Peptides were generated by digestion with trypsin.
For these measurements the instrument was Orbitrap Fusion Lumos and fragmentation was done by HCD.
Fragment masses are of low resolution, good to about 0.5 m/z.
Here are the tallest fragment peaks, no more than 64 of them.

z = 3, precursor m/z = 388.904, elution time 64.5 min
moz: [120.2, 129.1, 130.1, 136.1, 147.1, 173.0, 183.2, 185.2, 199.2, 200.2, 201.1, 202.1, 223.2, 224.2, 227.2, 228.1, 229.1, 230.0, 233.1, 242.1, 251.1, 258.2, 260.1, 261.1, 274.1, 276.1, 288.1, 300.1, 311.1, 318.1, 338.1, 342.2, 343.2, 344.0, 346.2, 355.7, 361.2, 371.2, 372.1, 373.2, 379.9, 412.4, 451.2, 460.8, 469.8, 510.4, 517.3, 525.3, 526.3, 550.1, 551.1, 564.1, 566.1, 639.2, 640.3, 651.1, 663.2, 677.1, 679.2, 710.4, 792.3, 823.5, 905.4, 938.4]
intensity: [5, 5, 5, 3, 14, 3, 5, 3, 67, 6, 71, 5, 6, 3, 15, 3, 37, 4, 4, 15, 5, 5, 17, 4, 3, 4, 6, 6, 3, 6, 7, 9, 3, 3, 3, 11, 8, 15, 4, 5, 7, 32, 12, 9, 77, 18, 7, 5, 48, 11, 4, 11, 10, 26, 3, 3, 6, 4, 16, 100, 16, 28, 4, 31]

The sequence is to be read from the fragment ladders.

Since the precursor at m/z 388.904 has charge 3+, its neutral mass is 1163.690 Da.

y-ion ladder, read starting at the C-terminus, from H2O plus a proton (19.018):
y1 147.1: +128.1 = K/Q
y2 260.1: +113.0 = L/I
y3 373.2: +113.1 = L/I
y4 510.4: +137.2 = H
y5 639.2: +128.8 = E
y6 710.4: +71.2 = A
y7 823.5: +113.1 = L/I
y8 938.4: +114.9 = D
Difference between MH+ and the last y ion: 226.3 = maybe E + P, or L/I + L/I; order not shown

From the N-terminus, the b series, with one proton (1.007) as its origin:
b2 227.2: +226.2 = maybe E + P, or L/I + L/I; order not shown
b3 342.2: +115.0 = D
b 792.3: +450.1 = a stretch that the mass alone does not identify
Subtract the last b ion from the whole peptide (MH+, less water): 354.4 = a stretch that the mass alone does not identify

Putting the steps together: <226.2>DLAEHLL(K/Q). This is not a full sequence. Each L may be isoleucine.

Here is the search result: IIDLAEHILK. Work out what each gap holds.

226.2 Da is II, whose residues add up to 226.168.
The peptide's calculated mass is 1163.691 Da.

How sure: 99%
Annotated peaks:
m/z 147.1: y(1)
m/z 260.1: y(2)
m/z 373.2: y(3)
m/z 510.4: y(4)
m/z 639.2: y(5)
m/z 710.4: y(6)
m/z 355.7: y(6)^2+
m/z 823.5: y(7)
m/z 412.4: y(7)^2+
m/z 938.4: y(8)
m/z 469.8: y(8)^2+
m/z 227.2: b(2)
m/z 342.2: b(3)
m/z 792.3: b(7)
m/z 129.1: y(1)-H2O
m/z 242.1: y(2)-H2O
m/z 460.8: y(8)-H2O^2+
m/z 199.2: a(2)
m/z 526.3: b(5) or y(9)^2+
m/z 640.3: y(5) isotope